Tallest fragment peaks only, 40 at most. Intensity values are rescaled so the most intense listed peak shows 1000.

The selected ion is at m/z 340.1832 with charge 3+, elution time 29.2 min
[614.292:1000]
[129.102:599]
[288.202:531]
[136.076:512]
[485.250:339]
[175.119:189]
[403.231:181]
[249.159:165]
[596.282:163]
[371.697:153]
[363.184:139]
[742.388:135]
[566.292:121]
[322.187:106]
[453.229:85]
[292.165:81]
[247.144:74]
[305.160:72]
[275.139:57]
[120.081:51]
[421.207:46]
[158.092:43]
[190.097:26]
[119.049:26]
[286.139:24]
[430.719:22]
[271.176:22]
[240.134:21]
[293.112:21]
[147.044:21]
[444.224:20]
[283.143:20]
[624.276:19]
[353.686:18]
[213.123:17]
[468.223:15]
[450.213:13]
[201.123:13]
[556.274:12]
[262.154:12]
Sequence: LYKEYFR
Probability: 99%
Mass error: -0.6 ppm | Intensity explained: 64% | Cleavages seen: 6 of 6 | Protein: U3 small nucleolar RNA-associated protein 6 homolog (UTP6, Q9NYH9) | Residues: 178-184 | Measured neutral mass: 1017.528 Da | Order not fixed by the main ion series: none
What each peak is:
| m/z | ion |
|---|---|
| 120.08 | imm(F) |
| 136.08 | imm(Y) |
| 158.09 | y1-NH3 |
| 175.12 | y1 |
| 249.16 | a2 |
| 292.17 | YK internal |
| 293.11 | EY internal |
| 305.16 | y2-NH3 |
| 322.19 | y2 |
| 363.18 | y5-NH3^2+ |
| 371.70 | y5^2+ |
| 421.21 | YKE internal |
| 444.22 | y6-H2O^2+ |
| 453.23 | y6^2+ |
| 468.22 | y3-NH3 |
| 485.25 | y3 |
| 596.28 | y4-H2O |
| 614.29 | y4 |
| 742.39 | y5 |

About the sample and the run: Sample organism: Homo sapiens. The protease used was trypsin. Fragmentation technique: HCD.